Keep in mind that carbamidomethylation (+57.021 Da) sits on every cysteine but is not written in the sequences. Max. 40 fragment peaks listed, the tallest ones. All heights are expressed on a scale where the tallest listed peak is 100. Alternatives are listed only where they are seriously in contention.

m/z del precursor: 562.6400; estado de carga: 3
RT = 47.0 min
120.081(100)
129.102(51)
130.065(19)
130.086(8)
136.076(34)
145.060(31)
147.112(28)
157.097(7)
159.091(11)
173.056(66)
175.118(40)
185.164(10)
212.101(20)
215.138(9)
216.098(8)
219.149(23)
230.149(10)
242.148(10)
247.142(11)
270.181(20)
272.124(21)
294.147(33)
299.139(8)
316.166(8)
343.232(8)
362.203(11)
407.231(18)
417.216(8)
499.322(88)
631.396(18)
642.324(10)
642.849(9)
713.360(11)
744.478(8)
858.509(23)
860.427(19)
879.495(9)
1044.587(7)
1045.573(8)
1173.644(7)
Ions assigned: 175.118 y1 | 631.396 y5 | 744.478 y6 | 858.509 y7 | 1044.587 y8 | 1173.644 y9 | 173.056 b1 | 272.124 b2 | 642.849 y10-NH3²⁺ | 145.060 a1 | 159.091 imm(W)
Match: (+43.01)-EVIQEWNLTNIKR, probability 0.99
PTMs: carbamylation on the N-terminus; Calculated monoisotopic mass: 1684.8897 Da; Precursor error: +5.0 ppm; Explained intensity: 29%; Cleavages seen: 8 of 12; Residues the ladder does not order: I3-Q4, T9-K12

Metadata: Sample origin: Homo sapiens. Sample conditions: material: lung tissue; clinical group: adjacent non-tumor lung; method: label-free LC-MS/MS, Q Exactive, basic reversed-phase fractionation; fraction: bRPLC fraction 11. Protease for the digest: trypsin. Peptide fragmentation: HCD.